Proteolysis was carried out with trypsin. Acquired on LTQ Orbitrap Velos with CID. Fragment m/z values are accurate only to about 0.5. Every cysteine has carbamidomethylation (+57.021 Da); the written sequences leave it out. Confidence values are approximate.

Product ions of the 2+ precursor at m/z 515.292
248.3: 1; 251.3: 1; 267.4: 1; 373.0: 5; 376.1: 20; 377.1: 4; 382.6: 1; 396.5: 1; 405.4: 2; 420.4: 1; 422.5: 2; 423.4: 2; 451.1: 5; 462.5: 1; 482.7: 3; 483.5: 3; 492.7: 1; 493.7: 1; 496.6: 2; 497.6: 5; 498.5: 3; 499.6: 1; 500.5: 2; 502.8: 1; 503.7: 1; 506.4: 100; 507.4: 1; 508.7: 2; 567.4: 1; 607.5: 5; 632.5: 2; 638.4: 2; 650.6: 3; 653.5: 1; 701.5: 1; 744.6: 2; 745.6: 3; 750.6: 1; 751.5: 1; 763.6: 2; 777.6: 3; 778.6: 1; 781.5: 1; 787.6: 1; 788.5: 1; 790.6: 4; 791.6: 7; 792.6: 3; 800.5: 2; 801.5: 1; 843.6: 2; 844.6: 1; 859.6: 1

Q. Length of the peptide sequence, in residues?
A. 10 residues.

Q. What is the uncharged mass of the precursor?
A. 1028.569 Da. Working: subtract the proton mass 1.00728 from the m/z, then multiply by 2.

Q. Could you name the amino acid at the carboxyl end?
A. Lysine [K].

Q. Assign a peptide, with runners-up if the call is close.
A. EGVHGGLINK(+6)
Confidence: 0.99

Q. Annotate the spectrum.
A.
506.4 precursor-18(2+)
373.0 y7(2+)
607.5 y6
451.1 y9(2+)
650.6 b7
745.6 b8-18
843.6 y8
422.5 y8(2+)
844.6 y8 iso1

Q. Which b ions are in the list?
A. b7.